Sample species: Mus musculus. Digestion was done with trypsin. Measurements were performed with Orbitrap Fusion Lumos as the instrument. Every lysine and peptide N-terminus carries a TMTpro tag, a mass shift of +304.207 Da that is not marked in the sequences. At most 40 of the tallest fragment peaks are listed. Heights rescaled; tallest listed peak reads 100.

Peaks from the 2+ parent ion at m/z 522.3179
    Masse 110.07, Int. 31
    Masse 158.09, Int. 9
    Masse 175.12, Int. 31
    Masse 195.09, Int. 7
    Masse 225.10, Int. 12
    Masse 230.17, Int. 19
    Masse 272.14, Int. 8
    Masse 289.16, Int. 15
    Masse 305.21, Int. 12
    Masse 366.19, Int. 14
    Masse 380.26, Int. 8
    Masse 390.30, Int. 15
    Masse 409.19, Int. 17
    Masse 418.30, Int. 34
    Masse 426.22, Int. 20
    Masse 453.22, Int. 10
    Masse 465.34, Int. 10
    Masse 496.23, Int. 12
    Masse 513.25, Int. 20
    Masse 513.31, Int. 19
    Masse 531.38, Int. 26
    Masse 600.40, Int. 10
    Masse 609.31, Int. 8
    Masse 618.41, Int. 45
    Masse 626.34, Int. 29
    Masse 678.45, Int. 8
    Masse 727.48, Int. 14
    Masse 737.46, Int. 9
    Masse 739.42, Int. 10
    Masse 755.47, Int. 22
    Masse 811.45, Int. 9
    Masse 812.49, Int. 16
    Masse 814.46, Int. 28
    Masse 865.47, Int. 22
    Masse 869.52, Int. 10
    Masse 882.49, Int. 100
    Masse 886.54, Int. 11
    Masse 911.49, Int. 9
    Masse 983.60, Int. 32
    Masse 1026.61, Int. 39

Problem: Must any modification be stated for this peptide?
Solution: No.

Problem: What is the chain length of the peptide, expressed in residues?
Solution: It contains 7 residues.

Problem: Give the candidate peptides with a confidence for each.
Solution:
  LLSHGGR (0.99)

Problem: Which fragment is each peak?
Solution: 175.12 = y1 | 289.16 = y3 | 426.22 = y4 | 513.25 = y5 | 626.34 = y6 | 418.30 = b1 | 531.38 = b2 | 618.41 = b3 | 755.47 = b4 | 812.49 = b5 | 869.52 = b6 | 158.09 = y1-NH3 | 272.14 = y3-NH3 | 409.19 = y4-NH3 | 496.23 = y5-NH3 | 609.31 = y6-NH3 | 600.40 = b3-H2O | 737.46 = b4-H2O | 390.30 = a1 | 727.48 = a4 | 513.31 = precursor-H2O 2+ | 195.09 = internal-HG | 225.10 = internal-SH | 110.07 = immonium H | 305.21 = intact tag

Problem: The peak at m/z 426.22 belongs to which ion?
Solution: m/z 426.22 = y4; the last 4 residues (HGGR), charge 1+.

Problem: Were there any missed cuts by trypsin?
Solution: No.